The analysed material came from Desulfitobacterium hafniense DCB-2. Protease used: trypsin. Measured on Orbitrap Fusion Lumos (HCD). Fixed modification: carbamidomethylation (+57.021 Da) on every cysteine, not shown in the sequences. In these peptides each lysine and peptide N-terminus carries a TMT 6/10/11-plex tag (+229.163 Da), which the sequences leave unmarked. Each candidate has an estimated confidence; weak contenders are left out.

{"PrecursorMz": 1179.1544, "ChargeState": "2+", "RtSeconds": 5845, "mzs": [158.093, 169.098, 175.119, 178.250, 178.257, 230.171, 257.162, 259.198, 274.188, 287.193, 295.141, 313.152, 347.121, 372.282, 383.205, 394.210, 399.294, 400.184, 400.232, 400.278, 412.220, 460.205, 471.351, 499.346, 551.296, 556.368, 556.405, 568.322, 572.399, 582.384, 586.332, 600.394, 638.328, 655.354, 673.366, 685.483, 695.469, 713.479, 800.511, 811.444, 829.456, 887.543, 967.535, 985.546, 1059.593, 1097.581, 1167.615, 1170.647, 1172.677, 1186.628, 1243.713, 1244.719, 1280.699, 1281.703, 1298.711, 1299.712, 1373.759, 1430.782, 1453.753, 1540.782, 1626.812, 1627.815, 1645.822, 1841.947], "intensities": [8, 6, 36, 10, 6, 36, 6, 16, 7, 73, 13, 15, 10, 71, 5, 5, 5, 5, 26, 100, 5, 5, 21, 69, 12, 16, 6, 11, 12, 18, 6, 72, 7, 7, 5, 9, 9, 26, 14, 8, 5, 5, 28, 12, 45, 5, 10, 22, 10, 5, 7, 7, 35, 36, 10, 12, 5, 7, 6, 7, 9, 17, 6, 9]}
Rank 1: GIVTISSGDIAEGVGVSP(ox)AQVR
Reliability: moderate, 70%
Could also be: -
Fragment assignments: y1-17 158.093, y1 175.119, cleaved tag 230.171, y2-17 257.162, a1 259.198, y2 274.188, b1 287.193, int. P(ox)AQ 313.152, int. SSGD 347.121, a2 372.282, int. SP(ox)AQ 400.184, b2 400.278, int. P(ox)AQV 412.220, a3 471.351, b3 499.346, a4 572.399, b4-18 582.384, y5 586.332, b4 600.394, y6-18 655.354, y6 673.366, a5 685.483, b5-18 695.469, b5 713.479, b6 800.511, y8-18 811.444, y8 829.456, b7 887.543, y10-18 967.535, y10 985.546, b9 1059.593, y12-18 1167.615, precursor-17(2+) 1170.647, b10 1172.677, b11 1243.713, b11+i 1244.719, y13-18 1280.699, y13-18+i 1281.703, y13 1298.711, y13+i 1299.712, y17-18 1626.812, y17-18+i 1627.815, y19-17 1841.947